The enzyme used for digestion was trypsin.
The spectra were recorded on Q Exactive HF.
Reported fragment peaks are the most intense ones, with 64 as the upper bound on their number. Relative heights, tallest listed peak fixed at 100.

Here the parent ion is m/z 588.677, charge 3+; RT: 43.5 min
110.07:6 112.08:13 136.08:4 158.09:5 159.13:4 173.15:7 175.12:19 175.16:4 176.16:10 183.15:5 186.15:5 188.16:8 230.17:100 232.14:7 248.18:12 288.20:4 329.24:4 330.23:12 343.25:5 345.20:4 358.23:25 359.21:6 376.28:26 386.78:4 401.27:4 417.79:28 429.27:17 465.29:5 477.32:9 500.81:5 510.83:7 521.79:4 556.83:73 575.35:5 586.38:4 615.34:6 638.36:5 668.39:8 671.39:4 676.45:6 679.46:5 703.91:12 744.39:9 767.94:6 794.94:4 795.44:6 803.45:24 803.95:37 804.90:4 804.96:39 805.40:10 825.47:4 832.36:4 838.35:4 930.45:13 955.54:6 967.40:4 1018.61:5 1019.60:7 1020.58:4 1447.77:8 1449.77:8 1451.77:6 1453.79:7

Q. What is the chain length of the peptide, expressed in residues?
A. The peptide has 9 residues.

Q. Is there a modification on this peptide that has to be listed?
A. Yes, the peptide has a TMT 6/10/11-plex tag on the N-terminus, a TMT 6/10/11-plex tag on K7 and a TMT 6/10/11-plex tag on K9.

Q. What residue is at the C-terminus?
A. Lysine, written K.

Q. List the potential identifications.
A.
1. [+229.1629]-QAWEADK[+229.1629]TK[+229.1629], 0.99

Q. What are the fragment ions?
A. 376.28 = y1, 477.32 = y2, 417.79 = y3 2+, 510.83 = y5 2+, 575.35 = y6 2+, 668.39 = y7 2+, 703.91 = y8 2+, 358.23 = b1, 429.27 = b2, 615.34 = b3, 744.39 = b4, 930.45 = b6, 330.23 = a1, 401.27 = a2, 230.17 = intact tag

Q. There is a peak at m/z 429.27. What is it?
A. mz=429.27; ion=b2; description=the first 2 residues (QA), charge 1+

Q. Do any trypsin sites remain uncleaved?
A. 1 skipped, after K7.